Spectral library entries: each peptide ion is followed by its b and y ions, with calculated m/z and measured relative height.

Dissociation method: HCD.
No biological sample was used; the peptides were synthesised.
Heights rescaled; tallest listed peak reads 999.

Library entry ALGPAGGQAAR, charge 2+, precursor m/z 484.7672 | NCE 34
175.119,"125" [y1]
185.128,"227" [b2]
242.150,"82" [b3]
246.156,"34" [y2]
315.670,"21" [y7^2]
317.193,"83" [y3]
364.196,"999" [y8^2]
392.707,"597" [y9^2]
445.252,"61" [y4]
502.273,"219" [y5]
559.295,"992" [y6]
630.332,"787" [y7]
727.385,"311" [y8]
784.406,"862" [y9]

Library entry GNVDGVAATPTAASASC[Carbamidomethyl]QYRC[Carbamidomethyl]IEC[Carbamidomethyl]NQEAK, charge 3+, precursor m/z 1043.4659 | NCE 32
172.072,"279" [b2]
218.150,"54" [y2]
271.140,"64" [b3]
386.167,"60" [b4]
443.188,"106" [b5]
542.257,"130" [b6]
589.294,"69" [y5]
613.294,"68" [b7]
749.325,"101" [y6]
878.367,"61" [y7]
1002.422,"120" [y16^2]
1037.941,"61" [y17^2]
1073.459,"64" [y18^2]
1172.509,"999" [y20^2]
1223.033,"399" [y21^2]
1258.552,"429" [y22^2]
1294.070,"609" [y23^2]
1343.604,"55" [y24^2]
1372.115,"95" [y25^2]
1429.629,"92" [y26^2]

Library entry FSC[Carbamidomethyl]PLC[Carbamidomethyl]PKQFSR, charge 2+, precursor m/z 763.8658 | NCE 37
175.119,"120" [y1]
235.108,"52" [b2]
262.151,"51" [y2]
381.716,"48" [y6^2]
395.138,"69" [b3]
409.219,"102" [y3]
461.732,"169" [y7^2]
492.191,"24" [b4]
518.274,"49" [y8^2]
537.278,"111" [y4]
566.800,"212" [y9^2]
646.816,"58" [y10^2]
665.373,"68" [y5]
690.332,"15" [y11^2]
762.426,"999" [y6]
922.456,"520" [y7]
1035.540,"207" [y8]
1118.512,"10" [b9]
1132.593,"866" [y9]
1292.624,"63" [y10]
1379.656,"20" [y11]

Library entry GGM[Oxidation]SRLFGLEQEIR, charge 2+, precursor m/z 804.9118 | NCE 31
175.119,"553" [y1]
262.086,"42" [b3]
288.203,"999" [y2]
349.118,"26" [b4]
417.246,"32" [y3]
505.219,"62" [b5]
545.304,"393" [y4]
596.793,"50" [b11^2]
618.303,"36" [b6]
630.857,"172" [y10^2]
661.314,"105" [b12^2]
674.373,"317" [y11^2]
717.856,"27" [b13^2]
765.371,"65" [b7]
776.401,"34" [y13^2]
787.431,"99" [y6]
822.393,"24" [b8]
844.452,"299" [y7]
935.477,"66" [b9]
991.521,"279" [y8]
1064.519,"185" [b10]
1192.578,"43" [b11]
1321.620,"319" [b12]
1434.705,"89" [b13]

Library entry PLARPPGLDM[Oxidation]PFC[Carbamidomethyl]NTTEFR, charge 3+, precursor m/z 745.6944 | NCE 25
175.119,"53" [y1]
211.144,"150" [b2]
282.181,"30" [b3]
322.187,"176" [y2]
401.750,"31" [b8^2]
438.282,"221" [b4]
451.230,"51" [y3]
459.264,"426" [b9^2]
464.203,"57" [y7^2]
532.781,"946" [b10^2]
535.335,"10" [b5]
537.737,"18" [y8^2]
552.278,"122" [y4]
581.308,"118" [b11^2]
586.264,"999" [y9^2]
653.325,"134" [y5]
654.842,"210" [b12^2]
659.781,"143" [y10^2]
689.409,"34" [b7]
717.295,"23" [y11^2]
734.857,"64" [b13^2]
767.368,"343" [y6]
791.879,"43" [b14^2]
802.493,"161" [b8]
842.403,"42" [b15^2]
850.874,"10" [y14^2]
892.927,"16" [b16^2]
899.400,"170" [y15^2]
917.520,"468" [b9]
927.399,"701" [y7]
957.448,"30" [b17^2]
977.451,"42" [y16^2]
1012.969,"401" [y17^2]
1030.982,"14" [b18^2]
1064.556,"601" [b10]
1069.511,"186" [y18^2]
1074.467,"215" [y8]
1171.520,"851" [y9]
1308.677,"37" [b12]
1318.555,"44" [y10]

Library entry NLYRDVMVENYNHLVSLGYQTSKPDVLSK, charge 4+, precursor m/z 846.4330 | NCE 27
147.113,"526" [y1]
228.134,"160" [b2]
234.145,"723" [y2]
347.229,"233" [y3]
437.256,"114" [y8^2]
446.297,"407" [y4]
487.779,"231" [y9^2]
551.809,"177" [y10^2]
560.776,"117" [b9^2]
617.798,"133" [b10^2]
624.679,"383" [y17^3]
633.340,"165" [y11^2]
658.377,"999" [y6]
661.851,"112" [y12^2]
718.393,"156" [y13^2]
755.062,"228" [y20^3]
761.394,"166" [b6]
761.909,"319" [y14^2]
803.727,"108" [b20^3]
811.443,"900" [y15^2]
824.880,"867" [b13^2]
837.409,"980" [b21^3]
867.985,"601" [y16^2]
873.504,"471" [y8]
881.422,"770" [b14^2]
892.435,"264" [b7]
930.957,"612" [b15^2]
936.515,"181" [y17^2]
974.552,"665" [y9]
979.812,"338" [b25^3]
991.503,"350" [b8]
993.536,"309" [y18^2]
1050.529,"336" [b27^3]
1059.526,"817" [b18^2]
1079.540,"315" [b28^3]
1102.610,"171" [y10]
1120.546,"471" [b9]
1141.057,"474" [b19^2]
1205.086,"299" [b20^2]
1234.589,"200" [b10]

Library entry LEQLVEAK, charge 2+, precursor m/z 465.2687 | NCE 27
147.113,"999" [y1]
243.134,"149" [b2]
408.727,"452" [y7^2]
783.425,"681" [b7]
816.446,"713" [y7]

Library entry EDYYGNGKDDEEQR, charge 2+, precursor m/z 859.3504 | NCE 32
175.119,"157" [y1]
245.077,"603" [b2]
303.178,"432" [y2]
408.140,"484" [b3]
432.220,"190" [y3]
488.720,"21" [y8^2]
545.742,"86" [y9^2]
561.263,"367" [y4]
571.203,"23" [b4]
574.252,"338" [y10^2]
628.225,"19" [b5]
655.784,"647" [y11^2]
676.290,"351" [y5]
737.316,"641" [y12^2]
791.317,"515" [y6]
794.829,"130" [y13^2]
919.412,"153" [y7]
976.433,"654" [y8]
1042.411,"52" [b9]
1090.476,"257" [y9]
1147.497,"999" [y10]
1157.438,"64" [b10]
1310.561,"220" [y11]
1473.624,"26" [y12]

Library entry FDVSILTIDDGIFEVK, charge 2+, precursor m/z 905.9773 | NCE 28
147.113,"140" [y1]
246.181,"163" [y2]
263.103,"570" [b2]
362.171,"245" [b3]
375.224,"119" [y3]
449.203,"266" [b4]
522.292,"339" [y4]
562.287,"173" [b5]
635.376,"32" [y5]
675.371,"54" [b6]
692.398,"336" [y6]
807.425,"234" [y7]
922.452,"536" [y8]
1035.536,"450" [y9]
1136.583,"999" [y10]
1249.667,"961" [y11]
1362.751,"184" [y12]
1449.784,"234" [y13]
1548.852,"26" [y14]

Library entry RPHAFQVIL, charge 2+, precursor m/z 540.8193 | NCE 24
132.102,"20" [y1]
245.186,"149" [y2]
254.161,"102" [b2]
344.254,"12" [y3]
369.196,"258" [b6^2]
391.220,"9" [b3]
418.730,"999" [b7^2]
462.257,"14" [b4]
472.313,"7" [y4]
475.272,"419" [b8^2]
609.326,"23" [b5]
619.381,"4" [y5]
737.384,"103" [b6]
827.477,"61" [y7]
836.453,"471" [b7]
949.537,"48" [b8]

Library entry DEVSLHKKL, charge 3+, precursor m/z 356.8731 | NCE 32
132.102,"232" [y1]
245.077,"368" [b2]
260.197,"397" [y2]
263.179,"527" [y4^2]
319.721,"279" [y5^2]
363.237,"999" [y6^2]
388.292,"478" [y3]
412.771,"259" [y7^2]
525.351,"816" [y4]
638.435,"151" [y5]
725.467,"383" [y6]

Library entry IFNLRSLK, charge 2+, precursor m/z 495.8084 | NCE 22
147.113,"331" [y1]
260.197,"47" [y2]
261.160,"391" [b2]
347.229,"35" [y3]
365.732,"164" [y6^2]
375.203,"93" [b3]
422.756,"23" [b7^2]
439.266,"590" [y7^2]
488.287,"45" [b4]
503.330,"114" [y4]
616.414,"118" [y5]
644.388,"58" [b5]
730.457,"999" [y6]
844.504,"480" [b7]
877.525,"309" [y7]

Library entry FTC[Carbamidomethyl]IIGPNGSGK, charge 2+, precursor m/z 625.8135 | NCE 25
147.113,"19" [y1]
204.134,"22" [y2]
249.123,"111" [b2]
291.166,"10" [y3]
348.188,"27" [y4]
409.154,"254" [b3]
501.755,"248" [y10^2]
522.238,"237" [b4]
552.279,"66" [y11^2]
559.283,"181" [y6]
616.305,"999" [y7]
635.322,"113" [b5]
692.344,"39" [b6]
729.389,"729" [y8]
842.473,"228" [y9]
903.439,"6" [b8]
1002.504,"324" [y10]
1103.551,"24" [y11]